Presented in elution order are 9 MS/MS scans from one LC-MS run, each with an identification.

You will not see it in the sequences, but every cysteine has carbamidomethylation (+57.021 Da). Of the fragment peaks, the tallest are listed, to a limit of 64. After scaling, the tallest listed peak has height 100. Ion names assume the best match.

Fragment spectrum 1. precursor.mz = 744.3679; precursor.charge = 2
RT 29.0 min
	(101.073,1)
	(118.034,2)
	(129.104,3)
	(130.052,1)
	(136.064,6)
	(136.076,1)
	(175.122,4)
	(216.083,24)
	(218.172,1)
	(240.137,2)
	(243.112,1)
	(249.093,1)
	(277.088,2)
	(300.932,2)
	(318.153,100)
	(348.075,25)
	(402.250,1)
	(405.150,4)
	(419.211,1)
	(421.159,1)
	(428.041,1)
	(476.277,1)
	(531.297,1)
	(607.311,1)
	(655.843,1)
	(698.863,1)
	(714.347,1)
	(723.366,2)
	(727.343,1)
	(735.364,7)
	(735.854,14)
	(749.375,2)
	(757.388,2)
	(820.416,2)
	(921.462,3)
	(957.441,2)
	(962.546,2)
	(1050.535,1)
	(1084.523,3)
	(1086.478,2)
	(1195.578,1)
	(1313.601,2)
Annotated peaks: 175.122 = y1, 402.250 = y3, 531.297 = y4, 757.388 = y6, 421.159 = b3, 957.441 = b8, 1086.478 = b9, 1313.601 = b11, 1050.535 = y9-NH3, 607.311 = y10-NH3++, 655.843 = y11-NH3++, 735.364 = precursor-H2O++, 735.854 = precursor-NH3++, 101.073 = Imm-Q, 136.076 = Imm-Y
Candidate: CPYGPRPEEQVR, probable
Theoretical neutral mass: 1486.6987 Da | Backbone bonds with an ion: 5 of 11 | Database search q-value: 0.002
Apparently also in the isolation window: M(+15.99)EQYTASGETVEK (2+, m/z 744.84): 277.088 = b2, 405.150 = b3, 476.277 = y4, 749.375 = y7, 820.416 = y8, 921.462 = y9, 1084.523 = y10

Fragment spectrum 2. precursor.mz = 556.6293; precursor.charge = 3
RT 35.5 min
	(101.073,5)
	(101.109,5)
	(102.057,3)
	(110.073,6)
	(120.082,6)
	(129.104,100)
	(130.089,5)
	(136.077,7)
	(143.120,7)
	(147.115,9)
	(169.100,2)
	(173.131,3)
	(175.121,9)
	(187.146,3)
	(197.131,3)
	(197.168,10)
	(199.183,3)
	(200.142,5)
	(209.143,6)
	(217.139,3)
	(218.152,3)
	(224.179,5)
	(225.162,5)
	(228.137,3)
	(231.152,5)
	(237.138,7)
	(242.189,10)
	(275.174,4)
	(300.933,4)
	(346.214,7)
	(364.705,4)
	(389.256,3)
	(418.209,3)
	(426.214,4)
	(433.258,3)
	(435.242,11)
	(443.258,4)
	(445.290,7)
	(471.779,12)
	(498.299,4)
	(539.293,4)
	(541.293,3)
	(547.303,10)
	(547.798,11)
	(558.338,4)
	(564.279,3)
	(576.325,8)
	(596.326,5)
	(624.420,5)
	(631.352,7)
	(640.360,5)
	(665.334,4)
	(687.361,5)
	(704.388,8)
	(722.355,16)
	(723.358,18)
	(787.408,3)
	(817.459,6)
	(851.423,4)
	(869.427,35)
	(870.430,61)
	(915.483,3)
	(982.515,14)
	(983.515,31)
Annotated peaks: 147.115 = y1, 218.152 = y2, 275.174 = y3, 346.214 = y4, 445.290 = y5, 576.325 = y6, 704.388 = y7, 851.423 = y8, 426.214 = y8++, 558.338 = b5, 817.459 = b8, 129.104 = y1-H2O, 130.089 = y1-NH3, 200.142 = y2-H2O, 687.361 = y7-NH3, 364.705 = b7-H2O++, 101.109 = a1, 101.073 = Imm-Q
Candidate: KTSQITSAM(+15.99)QMVAGAK, probable
Theoretical neutral mass: 1666.8382 Da | Backbone bonds with an ion: 9 of 15 | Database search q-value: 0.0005
Apparently also in the isolation window: KLFGTEPYR (2+, m/z 555.81): 175.121 = y1, 242.189 = b2, 435.242 = y3, 665.334 = y5, 722.355 = y6, 869.427 = y7, 982.515 = y8

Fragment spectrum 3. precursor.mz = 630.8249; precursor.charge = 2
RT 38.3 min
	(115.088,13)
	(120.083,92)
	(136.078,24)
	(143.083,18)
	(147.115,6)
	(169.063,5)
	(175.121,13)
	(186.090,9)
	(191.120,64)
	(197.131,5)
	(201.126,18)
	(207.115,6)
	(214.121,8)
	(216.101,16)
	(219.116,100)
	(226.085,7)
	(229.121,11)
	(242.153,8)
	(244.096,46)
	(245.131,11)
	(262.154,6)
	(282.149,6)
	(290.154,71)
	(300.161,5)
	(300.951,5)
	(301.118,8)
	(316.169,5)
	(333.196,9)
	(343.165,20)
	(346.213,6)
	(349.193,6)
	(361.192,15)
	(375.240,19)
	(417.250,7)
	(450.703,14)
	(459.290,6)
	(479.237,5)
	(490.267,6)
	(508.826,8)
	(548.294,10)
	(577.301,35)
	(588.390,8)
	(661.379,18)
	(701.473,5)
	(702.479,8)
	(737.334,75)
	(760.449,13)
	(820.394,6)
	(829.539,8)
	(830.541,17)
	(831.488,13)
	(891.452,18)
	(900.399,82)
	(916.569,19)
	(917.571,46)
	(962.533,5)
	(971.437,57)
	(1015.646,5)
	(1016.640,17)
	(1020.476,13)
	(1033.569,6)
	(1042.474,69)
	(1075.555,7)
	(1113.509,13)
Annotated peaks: 147.115 = y1, 346.213 = y3, 417.250 = y4, 548.294 = y5, 661.379 = y6, 760.449 = y7, 831.488 = y8, 1075.555 = y10, 186.090 = b2, 301.118 = b3, 169.063 = b2-NH3
Candidate: ANDEAVLMAAQK, probable
Theoretical neutral mass: 1259.6180 Da | Backbone bonds with an ion: 9 of 11 | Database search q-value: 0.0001 | Protein's organism: Carnobacterium divergens
Apparently also in the isolation window: FAAAYCSDLSR (2+, m/z 630.80): 175.121 = y1, 219.116 = b2, 262.154 = y2, 290.154 = b3, 361.192 = b4, 375.240 = y3, 490.267 = y4, 577.301 = y5, 737.334 = y6, 900.399 = y7, 971.437 = y8, 1042.474 = y9, 1113.509 = y10

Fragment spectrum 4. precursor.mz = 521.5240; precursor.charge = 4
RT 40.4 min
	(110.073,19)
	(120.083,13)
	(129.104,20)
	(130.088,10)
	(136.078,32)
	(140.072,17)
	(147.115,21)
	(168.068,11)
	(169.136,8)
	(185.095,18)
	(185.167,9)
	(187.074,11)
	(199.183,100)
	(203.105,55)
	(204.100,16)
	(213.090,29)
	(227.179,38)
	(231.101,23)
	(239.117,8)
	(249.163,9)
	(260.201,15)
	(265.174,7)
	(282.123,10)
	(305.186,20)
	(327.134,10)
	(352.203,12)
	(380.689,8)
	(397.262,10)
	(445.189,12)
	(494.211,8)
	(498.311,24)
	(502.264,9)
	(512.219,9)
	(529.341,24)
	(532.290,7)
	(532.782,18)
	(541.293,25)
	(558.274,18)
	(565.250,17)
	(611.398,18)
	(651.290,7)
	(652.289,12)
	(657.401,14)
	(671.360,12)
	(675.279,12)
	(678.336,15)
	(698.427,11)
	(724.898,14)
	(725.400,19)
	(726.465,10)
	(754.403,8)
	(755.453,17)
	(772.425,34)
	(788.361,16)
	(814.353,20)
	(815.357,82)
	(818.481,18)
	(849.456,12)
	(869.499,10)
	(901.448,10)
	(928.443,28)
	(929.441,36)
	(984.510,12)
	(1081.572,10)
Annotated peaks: 147.115 = y1, 260.201 = y2, 397.262 = y3, 498.311 = y4, 611.398 = y5, 698.427 = y6, 755.453 = y7, 869.499 = y8, 984.510 = y9, 1081.572 = y10, 541.293 = y10++, 231.101 = b2, 512.219 = b5, 675.279 = b6, 788.361 = b7, 901.448 = b8, 129.104 = y1-H2O, 130.088 = y1-NH3, 532.290 = y10-H2O++, 532.782 = y10-NH3++, 213.090 = b2-H2O, 494.211 = b5-H2O, 203.105 = a2, 282.123 = internal SGH, 327.134 = internal PDN, 352.203 = internal LTH, 445.189 = internal SGHY, 110.073 = Imm-H, 136.078 = Imm-Y
Candidate: TESGHYIITPDNGSLTHIK, secure
Theoretical neutral mass: 2082.0382 Da | Backbone bonds with an ion: 15 of 18 | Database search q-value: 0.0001

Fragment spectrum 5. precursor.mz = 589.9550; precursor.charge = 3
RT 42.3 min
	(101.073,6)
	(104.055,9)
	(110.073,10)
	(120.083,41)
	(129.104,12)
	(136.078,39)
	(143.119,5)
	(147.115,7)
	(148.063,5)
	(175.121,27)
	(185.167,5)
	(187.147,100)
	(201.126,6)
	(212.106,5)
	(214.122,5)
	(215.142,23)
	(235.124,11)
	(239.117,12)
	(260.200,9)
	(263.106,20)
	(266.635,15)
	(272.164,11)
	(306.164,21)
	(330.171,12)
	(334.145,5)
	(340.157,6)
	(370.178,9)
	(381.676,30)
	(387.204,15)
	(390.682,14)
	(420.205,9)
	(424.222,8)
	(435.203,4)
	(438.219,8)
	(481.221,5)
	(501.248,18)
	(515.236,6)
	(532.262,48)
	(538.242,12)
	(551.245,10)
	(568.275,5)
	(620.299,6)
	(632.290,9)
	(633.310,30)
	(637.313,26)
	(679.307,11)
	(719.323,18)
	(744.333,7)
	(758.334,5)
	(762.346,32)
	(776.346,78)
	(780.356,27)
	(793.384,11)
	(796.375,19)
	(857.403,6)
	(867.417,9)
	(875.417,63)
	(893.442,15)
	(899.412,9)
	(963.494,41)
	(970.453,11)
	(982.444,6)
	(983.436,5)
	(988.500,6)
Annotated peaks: 175.121 = y1, 387.204 = y3, 501.248 = y4, 632.290 = y5, 719.323 = y6, 776.346 = y7, 875.417 = y8, 988.500 = y9, 235.124 = b2, 306.164 = b3, 420.205 = b4, 551.245 = b5, 679.307 = b6, 340.157 = b6++, 780.356 = b7, 390.682 = b7++, 893.442 = b8, 370.178 = y3-NH3, 758.334 = y7-H2O, 857.403 = y8-H2O, 762.346 = b7-H2O, 381.676 = b7-H2O++, 438.219 = b8-H2O++, 187.147 = internal TI-CO, 212.106 = internal NP, 215.142 = internal TI, 101.073 = Imm-Q, 104.055 = Imm-M, 110.073 = Imm-H
Candidate: HPANMQTIVGSMNPDR, secure
Theoretical neutral mass: 1766.8192 Da | Backbone bonds with an ion: 13 of 15 | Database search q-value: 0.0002 | Protein's organism: Carnobacterium divergens
Apparently also in the isolation window: THNQGVFDAYTPEMR (3+, m/z 589.28): 239.117 = b2, 481.221 = b4, 532.262 = y4, 538.242 = b5, 633.310 = y5, 637.313 = b6, 796.375 = y6, 867.417 = y7, 899.412 = b8, 970.453 = b9, 982.444 = y8

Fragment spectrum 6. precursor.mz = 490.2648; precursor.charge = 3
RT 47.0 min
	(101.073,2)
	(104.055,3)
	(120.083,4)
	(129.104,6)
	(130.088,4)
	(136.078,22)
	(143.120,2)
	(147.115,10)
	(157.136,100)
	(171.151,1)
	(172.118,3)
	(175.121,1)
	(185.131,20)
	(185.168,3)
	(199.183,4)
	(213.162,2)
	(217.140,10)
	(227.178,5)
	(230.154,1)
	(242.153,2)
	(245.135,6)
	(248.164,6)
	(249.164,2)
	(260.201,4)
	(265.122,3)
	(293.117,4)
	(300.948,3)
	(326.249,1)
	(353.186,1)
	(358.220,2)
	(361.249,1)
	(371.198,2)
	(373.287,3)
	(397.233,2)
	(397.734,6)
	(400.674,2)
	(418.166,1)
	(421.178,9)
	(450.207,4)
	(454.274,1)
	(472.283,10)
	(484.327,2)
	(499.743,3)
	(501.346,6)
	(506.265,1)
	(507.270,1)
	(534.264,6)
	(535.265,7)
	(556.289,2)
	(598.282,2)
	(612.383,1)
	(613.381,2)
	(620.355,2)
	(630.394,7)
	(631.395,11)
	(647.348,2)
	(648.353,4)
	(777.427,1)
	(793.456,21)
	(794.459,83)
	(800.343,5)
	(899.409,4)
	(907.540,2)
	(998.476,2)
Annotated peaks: 175.121 = y1, 598.282 = y5, 800.343 = y7, 400.674 = y7++, 899.409 = y8, 450.207 = y8++, 998.476 = y9, 499.743 = y9++, 556.289 = y10++, 245.135 = b2, 358.220 = b3, 217.140 = a2, 104.055 = Imm-M
Candidate: MLILVVSDNHGDR, probable
Theoretical neutral mass: 1467.7504 Da | Backbone bonds with an ion: 7 of 12 | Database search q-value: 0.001 | Protein's organism: Carnobacterium divergens

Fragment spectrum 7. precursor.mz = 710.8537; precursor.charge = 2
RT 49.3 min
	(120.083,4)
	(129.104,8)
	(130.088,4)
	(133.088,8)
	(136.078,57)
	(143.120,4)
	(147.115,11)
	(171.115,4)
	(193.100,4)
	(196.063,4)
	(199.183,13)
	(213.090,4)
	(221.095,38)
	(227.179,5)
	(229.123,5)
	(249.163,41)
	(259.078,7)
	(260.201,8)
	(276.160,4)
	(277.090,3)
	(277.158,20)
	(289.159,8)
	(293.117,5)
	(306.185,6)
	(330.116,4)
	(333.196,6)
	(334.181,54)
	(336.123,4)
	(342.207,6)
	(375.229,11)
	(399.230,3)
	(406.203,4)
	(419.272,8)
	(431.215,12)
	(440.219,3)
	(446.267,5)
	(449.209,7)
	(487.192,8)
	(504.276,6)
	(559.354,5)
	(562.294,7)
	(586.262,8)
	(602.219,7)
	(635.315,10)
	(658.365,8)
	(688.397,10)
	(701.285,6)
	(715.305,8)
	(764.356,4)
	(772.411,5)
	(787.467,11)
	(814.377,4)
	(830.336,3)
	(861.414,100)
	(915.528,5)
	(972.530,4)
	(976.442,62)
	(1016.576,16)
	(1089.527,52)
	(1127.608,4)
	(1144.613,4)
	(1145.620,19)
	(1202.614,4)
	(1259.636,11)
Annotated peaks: 147.115 = y1, 333.196 = y2, 658.365 = y5, 772.411 = y6, 972.530 = y8, 1144.613 = y10, 277.090 = b2, 129.104 = y1-H2O, 130.088 = y1-NH3, 213.090 = b2-CH4SO, 259.078 = b2-H2O, 330.116 = b3-H2O
Candidate: EM(+15.99)ATSINPIDWK, probable
Theoretical neutral mass: 1419.6704 Da | Backbone bonds with an ion: 6 of 11 | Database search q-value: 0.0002
Apparently also in the isolation window: LYETQVELADLK (2+, m/z 711.39): 260.201 = y2, 277.158 = b2, 375.229 = y3, 406.203 = b3, 446.267 = y4, 559.354 = y5, 635.315 = b5, 688.397 = y6, 787.467 = y7, 915.528 = y8, 1016.576 = y9, 1145.620 = y10

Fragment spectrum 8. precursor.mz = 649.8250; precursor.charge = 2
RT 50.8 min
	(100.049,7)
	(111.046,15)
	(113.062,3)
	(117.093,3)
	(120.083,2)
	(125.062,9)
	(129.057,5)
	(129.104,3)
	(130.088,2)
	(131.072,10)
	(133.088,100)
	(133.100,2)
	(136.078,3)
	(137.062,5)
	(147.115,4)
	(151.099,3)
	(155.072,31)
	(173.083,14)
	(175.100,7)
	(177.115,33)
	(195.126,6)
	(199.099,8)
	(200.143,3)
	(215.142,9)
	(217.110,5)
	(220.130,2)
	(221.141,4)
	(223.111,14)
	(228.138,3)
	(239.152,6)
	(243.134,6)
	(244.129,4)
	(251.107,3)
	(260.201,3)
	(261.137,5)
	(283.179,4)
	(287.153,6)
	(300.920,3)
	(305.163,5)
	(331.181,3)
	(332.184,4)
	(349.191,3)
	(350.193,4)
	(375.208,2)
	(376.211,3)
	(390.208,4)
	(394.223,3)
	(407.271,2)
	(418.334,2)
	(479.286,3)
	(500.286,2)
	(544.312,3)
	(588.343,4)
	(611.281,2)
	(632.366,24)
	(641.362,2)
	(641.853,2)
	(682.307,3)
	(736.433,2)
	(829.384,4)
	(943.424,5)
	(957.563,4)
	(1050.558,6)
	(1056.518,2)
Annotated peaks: 147.115 = y1, 611.281 = y5, 682.307 = y6, 829.384 = y7, 943.424 = y8, 1056.518 = y9, 243.134 = b2, 129.104 = y1-H2O, 130.088 = y1-NH3, 200.143 = y2-H2O, 215.142 = a2, 120.083 = Imm-F, 136.078 = Imm-Y
Candidate: ELLNFADDYAK, probable
Theoretical neutral mass: 1297.6190 Da | Backbone bonds with an ion: 6 of 10 | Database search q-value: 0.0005

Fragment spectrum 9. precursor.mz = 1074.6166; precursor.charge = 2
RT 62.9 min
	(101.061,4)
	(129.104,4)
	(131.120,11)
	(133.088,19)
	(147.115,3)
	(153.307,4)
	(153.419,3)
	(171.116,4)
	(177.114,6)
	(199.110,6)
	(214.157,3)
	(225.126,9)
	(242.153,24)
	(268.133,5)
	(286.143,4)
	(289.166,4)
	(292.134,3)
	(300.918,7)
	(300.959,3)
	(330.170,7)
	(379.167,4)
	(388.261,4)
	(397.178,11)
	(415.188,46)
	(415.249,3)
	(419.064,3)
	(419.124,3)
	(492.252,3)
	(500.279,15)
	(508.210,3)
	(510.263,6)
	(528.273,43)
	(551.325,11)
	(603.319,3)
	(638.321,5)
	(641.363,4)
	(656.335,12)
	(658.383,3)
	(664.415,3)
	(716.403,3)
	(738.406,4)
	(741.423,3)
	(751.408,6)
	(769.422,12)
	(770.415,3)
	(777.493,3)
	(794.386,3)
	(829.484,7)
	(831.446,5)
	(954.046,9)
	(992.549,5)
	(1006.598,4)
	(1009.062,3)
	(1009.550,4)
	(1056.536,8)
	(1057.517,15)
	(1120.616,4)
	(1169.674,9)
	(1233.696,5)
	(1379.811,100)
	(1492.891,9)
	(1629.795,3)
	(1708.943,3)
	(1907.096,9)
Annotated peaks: 147.115 = y1, 388.261 = y3, 551.325 = y4, 664.415 = y5, 777.493 = y6, 1006.598 = y8, 1169.674 = y9, 1379.811 = y11, 1492.891 = y12, 1708.943 = y14, 1907.096 = y16, 954.046 = y16++, 242.153 = b2, 656.335 = b6, 769.422 = b7, 129.104 = y1-H2O, 1009.062 = y17-H2O++, 1009.550 = y17-NH3++, 225.126 = b2-NH3, 510.263 = b5-NH3, 638.321 = b6-H2O, 751.408 = b7-H2O, 214.157 = a2, 741.423 = a7, 171.116 = internal PT-CO, 199.110 = internal PT, 268.133 = internal PTS-H2O, 286.143 = internal PTS, 292.134 = internal YQ, 330.170 = internal SEI, 415.188 = internal PTSE, 528.273 = internal PTSEI, 603.319 = internal PIYTQ, 716.403 = internal PIYTQL
Candidate: IQPTSEIPIYTQLIYQIK, secure
Theoretical neutral mass: 2147.1878 Da | Backbone bonds with an ion: 11 of 17 | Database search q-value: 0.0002

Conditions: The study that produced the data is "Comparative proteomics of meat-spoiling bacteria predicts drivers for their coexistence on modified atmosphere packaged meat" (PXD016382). Sample conditions: material: bacterial cells; medium: meat simulation medium; time: exponential growth phase. Peptides were generated by digestion with trypsin. Precursors were fragmented using HCD; instrument: Q Exactive HF-X.